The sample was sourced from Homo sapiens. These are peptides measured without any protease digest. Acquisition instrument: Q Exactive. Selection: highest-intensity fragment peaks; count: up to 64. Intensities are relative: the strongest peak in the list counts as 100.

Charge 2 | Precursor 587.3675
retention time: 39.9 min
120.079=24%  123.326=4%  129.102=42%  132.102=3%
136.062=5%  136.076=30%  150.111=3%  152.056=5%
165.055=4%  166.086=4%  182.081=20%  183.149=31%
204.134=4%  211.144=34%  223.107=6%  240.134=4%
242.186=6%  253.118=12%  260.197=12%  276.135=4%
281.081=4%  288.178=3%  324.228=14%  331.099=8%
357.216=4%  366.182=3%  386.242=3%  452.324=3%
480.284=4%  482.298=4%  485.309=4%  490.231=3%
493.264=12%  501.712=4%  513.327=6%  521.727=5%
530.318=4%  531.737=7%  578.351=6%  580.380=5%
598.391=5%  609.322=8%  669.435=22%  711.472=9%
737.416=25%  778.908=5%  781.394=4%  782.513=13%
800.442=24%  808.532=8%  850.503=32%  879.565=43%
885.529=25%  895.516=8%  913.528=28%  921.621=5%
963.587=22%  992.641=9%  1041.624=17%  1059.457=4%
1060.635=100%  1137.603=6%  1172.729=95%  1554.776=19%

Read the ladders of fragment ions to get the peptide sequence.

The uncharged mass of the precursor at m/z 587.3675 (2+) is 1172.720 Da.

y ions read from the C-terminal end; the starting point is water plus a proton (19.018):
y1 182.081: +163.063 = Y
y2 253.118: +71.037 = A
y4 480.284: +227.166 = a mass that would fit K + V
y5 609.322: +129.038 = E
y6 737.416: +128.094 = K
y7 850.503: +113.087 = L/I
y8 963.587: +113.084 = L/I
y9 1060.635: +97.048 = P
The last y ion falls 113.09 short of MH+, which corresponds to L/I

Reading from the N-terminal end, the b series starts at a proton (1.007):
b2 211.144: +210.137 = a mass that would fit L/I + P
b3 324.228: +113.084 = L/I
b 921.621: +597.393 = an open gap
b 992.641: +71.020 = A
From the last b ion to the whole peptide (MH+ - H2O): 163.08 = Y

What the steps support is LPLLKE(227.166 Da)AY; they leave the rest open. Read L as L or I.

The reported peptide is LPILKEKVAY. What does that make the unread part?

Gap 227.166 -> KV (227.163)
Its calculated mass is 1172.717 Da, and the precursor gives 1172.720.

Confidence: 99%
Peak labels: 136.076 [imm Y] | 182.081 [y1] | 183.149 [a2] | 211.144 [b2] | 253.118 [y2] | 324.228 [b3] | 386.242 [internal-KEK] | 452.324 [internal-PILK] | 480.284 [y4] | 482.298 [y8²⁺] | 485.309 [internal-KEKV] | 609.322 [y5] | 737.416 [y6] | 850.503 [y7] | 921.621 [b8] | 963.587 [y8] | 992.641 [b9] | 1060.635 [y9]